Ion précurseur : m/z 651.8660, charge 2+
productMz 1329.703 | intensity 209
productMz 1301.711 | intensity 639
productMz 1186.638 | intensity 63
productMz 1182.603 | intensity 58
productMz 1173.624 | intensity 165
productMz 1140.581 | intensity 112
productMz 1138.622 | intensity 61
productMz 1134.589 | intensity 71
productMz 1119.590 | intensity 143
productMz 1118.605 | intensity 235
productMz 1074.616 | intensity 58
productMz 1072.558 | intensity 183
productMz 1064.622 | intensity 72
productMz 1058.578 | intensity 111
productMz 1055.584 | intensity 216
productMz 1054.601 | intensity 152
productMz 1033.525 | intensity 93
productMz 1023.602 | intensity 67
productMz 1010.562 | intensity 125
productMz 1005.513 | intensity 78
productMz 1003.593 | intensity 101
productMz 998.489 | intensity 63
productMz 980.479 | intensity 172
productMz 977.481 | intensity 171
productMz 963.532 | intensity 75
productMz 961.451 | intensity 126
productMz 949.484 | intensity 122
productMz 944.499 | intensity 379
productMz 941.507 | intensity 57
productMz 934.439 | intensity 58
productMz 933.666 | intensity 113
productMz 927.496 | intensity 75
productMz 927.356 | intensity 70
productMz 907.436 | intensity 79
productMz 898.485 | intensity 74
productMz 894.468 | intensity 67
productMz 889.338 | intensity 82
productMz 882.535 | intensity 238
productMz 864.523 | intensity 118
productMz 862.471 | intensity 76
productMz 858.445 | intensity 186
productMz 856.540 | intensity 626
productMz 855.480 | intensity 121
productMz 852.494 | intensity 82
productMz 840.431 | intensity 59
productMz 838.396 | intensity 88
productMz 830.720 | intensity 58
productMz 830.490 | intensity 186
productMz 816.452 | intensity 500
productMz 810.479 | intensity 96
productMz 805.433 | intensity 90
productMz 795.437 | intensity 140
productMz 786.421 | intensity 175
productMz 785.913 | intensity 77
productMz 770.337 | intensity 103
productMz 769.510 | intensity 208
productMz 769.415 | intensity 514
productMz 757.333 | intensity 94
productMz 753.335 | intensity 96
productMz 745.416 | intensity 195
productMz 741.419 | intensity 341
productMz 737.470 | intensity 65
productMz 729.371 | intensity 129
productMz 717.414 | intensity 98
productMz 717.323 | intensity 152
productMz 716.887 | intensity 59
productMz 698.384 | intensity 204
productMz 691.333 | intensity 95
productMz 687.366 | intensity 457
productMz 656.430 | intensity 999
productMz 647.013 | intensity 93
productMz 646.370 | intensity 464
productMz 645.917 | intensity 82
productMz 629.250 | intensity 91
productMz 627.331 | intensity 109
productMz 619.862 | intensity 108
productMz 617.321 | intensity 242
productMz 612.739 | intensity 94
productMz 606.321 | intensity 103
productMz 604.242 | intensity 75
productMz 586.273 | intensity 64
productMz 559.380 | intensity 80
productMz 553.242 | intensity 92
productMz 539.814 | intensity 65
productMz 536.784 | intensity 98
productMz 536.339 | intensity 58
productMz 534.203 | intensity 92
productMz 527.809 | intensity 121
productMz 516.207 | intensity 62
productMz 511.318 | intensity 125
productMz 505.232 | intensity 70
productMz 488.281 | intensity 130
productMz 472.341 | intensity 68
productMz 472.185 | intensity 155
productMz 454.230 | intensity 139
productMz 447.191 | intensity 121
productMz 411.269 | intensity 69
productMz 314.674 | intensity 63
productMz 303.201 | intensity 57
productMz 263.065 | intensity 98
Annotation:
447.191,b4
472.341,y4
516.207,b5-H2O
559.380,y5
656.430,y6
769.510,y7
856.540,y8
1003.593,y9
1054.601,y10-CH4SO
1118.605,y10
1138.622,b11-H2O
Possible peptides:
* ALDM[Oxidation]SLPSLVLK [0.99]
Modifications: oxidation on M4
Elemental formula: C58H103N13O18S
Calculated mass: 1301.7265 Da
Precursor mass error: -6.9 ppm
Share of listed intensity explained: 18%
Backbone bonds with an ion: 7 of 11
From protein: Tyrosine-protein phosphatase non-receptor type 13 (PTPN13, Q12923)
Position in protein: 1950-1961

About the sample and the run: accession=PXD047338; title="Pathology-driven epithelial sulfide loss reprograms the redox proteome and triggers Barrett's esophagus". The analysed material came from Homo sapiens. Sample details: material: esophageal biopsy. Enzymatic digestion was performed using trypsin. Acquired on timsTOF Pro 2.